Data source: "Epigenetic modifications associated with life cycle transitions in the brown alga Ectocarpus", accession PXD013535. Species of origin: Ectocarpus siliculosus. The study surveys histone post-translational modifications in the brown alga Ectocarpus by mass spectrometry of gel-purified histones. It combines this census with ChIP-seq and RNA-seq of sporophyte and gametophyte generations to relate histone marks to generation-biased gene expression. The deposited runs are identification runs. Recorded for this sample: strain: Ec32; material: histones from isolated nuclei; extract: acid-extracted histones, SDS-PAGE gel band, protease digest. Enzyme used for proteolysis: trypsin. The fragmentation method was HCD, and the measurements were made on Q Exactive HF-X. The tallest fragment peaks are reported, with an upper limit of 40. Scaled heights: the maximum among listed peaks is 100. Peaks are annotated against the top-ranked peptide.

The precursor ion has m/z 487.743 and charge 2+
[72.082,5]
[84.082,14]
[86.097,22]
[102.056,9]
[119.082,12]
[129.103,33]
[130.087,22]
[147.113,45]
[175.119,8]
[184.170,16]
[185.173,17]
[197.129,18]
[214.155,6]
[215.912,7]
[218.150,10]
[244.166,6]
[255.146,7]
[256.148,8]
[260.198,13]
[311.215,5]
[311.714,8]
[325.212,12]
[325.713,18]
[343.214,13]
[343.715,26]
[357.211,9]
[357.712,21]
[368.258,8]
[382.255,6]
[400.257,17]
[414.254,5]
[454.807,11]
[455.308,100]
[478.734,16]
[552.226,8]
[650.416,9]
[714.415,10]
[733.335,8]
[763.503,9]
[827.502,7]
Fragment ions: [(147.113, "y1 +K"), (218.150, "y2 +A"), (733.335, "y6"), (129.103, "y1-H2O"), (130.087, "y1-NH3"), (214.155, "a2"), (478.734, "precursor-H2O^2"), (84.082, "K-NH3 immonium"), (86.097, "L/I immonium"), (102.056, "E immonium")]
Assignment: QLEEQEAK
Confidence: 65%